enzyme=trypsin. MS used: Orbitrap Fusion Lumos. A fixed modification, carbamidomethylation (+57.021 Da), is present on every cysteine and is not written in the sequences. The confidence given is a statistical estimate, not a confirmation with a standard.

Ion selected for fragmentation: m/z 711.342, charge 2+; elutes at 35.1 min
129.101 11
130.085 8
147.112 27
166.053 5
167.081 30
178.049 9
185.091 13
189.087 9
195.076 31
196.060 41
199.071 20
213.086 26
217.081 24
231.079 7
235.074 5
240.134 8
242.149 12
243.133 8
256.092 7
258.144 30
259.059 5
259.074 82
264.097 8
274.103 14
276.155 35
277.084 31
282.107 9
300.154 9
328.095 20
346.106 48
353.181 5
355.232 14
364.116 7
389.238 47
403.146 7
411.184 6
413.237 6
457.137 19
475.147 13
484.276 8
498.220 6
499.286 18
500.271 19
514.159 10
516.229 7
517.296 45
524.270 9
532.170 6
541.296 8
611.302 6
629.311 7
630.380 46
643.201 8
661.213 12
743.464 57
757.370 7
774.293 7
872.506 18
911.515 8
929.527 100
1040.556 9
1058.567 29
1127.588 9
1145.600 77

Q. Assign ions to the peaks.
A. 129.101 -> y1-18, 130.085 -> y1-17, 147.112 -> y1, 189.087 -> internal-SE-28, 199.071 -> internal-SE-18, 213.086 -> b2-64, 217.081 -> internal-SE, 235.074 -> internal-M(+15.99)S, 242.149 -> internal-LQ, 243.133 -> internal-EL, 256.092 -> internal-SEG-18, 258.144 -> y2-18, 259.074 -> b2-18, 274.103 -> internal-SEG, 276.155 -> y2, 277.084 -> b2, 300.154 -> internal-GEL, 346.106 -> b3-18, 355.232 -> internal-LLQ, 364.116 -> b3, 389.238 -> y3, 403.146 -> internal-SEGE, 413.237 -> internal-GELL, 475.147 -> b4-18, 484.276 -> internal-ELLQ, 499.286 -> y4-18, 500.271 -> y4-17, 517.296 -> y4, 532.170 -> b5-18, 630.380 -> y5, 661.213 -> b6-18, 743.464 -> y6, 774.293 -> b7-18, 872.506 -> y7, 911.515 -> y8-18, 929.527 -> y8, 1040.556 -> y9-18, 1058.567 -> y9, 1127.588 -> y10-18, 1145.600 -> y10

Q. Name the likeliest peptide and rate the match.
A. EM(+15.99)SEGELLQIEK, probability 99%

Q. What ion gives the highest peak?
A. m/z 929.527 is identified as y8, representing the last 8 residues (GELLQIEK), charge 1+.